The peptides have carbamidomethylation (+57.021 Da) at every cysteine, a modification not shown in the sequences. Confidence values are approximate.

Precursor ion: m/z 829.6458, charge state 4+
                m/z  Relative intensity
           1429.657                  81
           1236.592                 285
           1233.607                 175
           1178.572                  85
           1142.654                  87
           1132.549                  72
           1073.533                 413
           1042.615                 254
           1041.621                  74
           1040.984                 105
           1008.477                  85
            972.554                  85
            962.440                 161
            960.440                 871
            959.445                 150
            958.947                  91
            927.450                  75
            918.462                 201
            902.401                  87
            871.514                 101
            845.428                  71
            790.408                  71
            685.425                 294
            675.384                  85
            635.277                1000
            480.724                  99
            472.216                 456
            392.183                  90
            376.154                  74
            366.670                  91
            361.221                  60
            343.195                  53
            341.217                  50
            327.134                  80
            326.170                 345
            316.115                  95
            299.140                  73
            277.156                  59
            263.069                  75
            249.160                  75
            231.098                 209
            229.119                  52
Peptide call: RAEDYPIDLYYLM(ox)DLSYSMKDDLENVK, 75%; alternatively RAEDYPIDLYYLMDLSYSM(ox)KDDLENVK, 10%
Source protein: Integrin beta-1 (Itgb1, P09055); Location: 137-163; Species: Mus musculus; Observed mass: 3314.554 Da
Peaks accounted for (first sequence):
y10	1178.572
y15++	902.401
y16++	958.947
b4	472.216
b5	635.277
b6++	366.670
b7	845.428
b8	960.440
b8++	480.724
b9	1073.533
b10	1236.592
y3-NH3	343.195
internal ID	229.119
internal LY-CO	249.160
internal M(ox)D	263.069
internal LY	277.156
internal YY-CO	299.140
internal AED	316.115
internal PID	326.170
internal YY	327.134
internal LM(ox)D	376.154
internal DLY	392.183
y16++ 13C	959.445

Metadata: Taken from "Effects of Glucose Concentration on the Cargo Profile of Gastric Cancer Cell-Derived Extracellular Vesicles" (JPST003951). Sample: Mus musculus. Sample details: strain: GAN-KP gastric cancer cells; material: extracellular vesicles from conditioned medium. The peptides come from proteins digested with trypsin. Measured on Q Exactive.